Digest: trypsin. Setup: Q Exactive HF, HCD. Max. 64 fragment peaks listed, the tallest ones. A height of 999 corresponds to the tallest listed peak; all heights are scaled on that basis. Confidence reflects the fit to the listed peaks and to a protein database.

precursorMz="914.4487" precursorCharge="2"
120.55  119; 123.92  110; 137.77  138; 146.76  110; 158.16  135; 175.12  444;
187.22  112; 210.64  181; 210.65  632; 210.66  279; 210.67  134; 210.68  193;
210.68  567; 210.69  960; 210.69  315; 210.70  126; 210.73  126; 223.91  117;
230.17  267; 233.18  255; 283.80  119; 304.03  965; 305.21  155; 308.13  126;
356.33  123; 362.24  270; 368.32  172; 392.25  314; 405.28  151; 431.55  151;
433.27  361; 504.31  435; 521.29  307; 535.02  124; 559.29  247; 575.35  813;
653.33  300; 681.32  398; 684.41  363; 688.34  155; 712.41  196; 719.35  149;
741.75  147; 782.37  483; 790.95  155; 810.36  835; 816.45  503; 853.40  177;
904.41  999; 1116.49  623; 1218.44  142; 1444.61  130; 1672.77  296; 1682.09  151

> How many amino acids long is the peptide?
Length: 14 residues.

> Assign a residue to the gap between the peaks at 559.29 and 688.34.
Taking the difference yields 129.05, in agreement with glutamate (E), residue mass 129.04.

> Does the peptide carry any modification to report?
Yes. Modification(s): a TMTpro tag on the N-terminus.

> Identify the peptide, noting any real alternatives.
- [+304.2071]-GAAAHPDSEEQQQR (confidence 99%)

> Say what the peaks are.
y1 175.12, y4 559.29, y5 688.34, y7 904.41, y9 1116.49, b1 362.24, b2 433.27, b3 504.31, b4 575.35, b5 712.41, a2 405.28, a5 684.41, cleaved tag 305.21

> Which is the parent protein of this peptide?
Talin 1 (Tln1, G3V852), residues 925 to 938; it is shared, with other genes numbering 1.

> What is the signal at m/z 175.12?
Identity of m/z 175.12: y1 - the last residue (R), charge 1+.

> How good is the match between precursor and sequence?
Computed m/z 914.4489, giving -0.2 ppm error.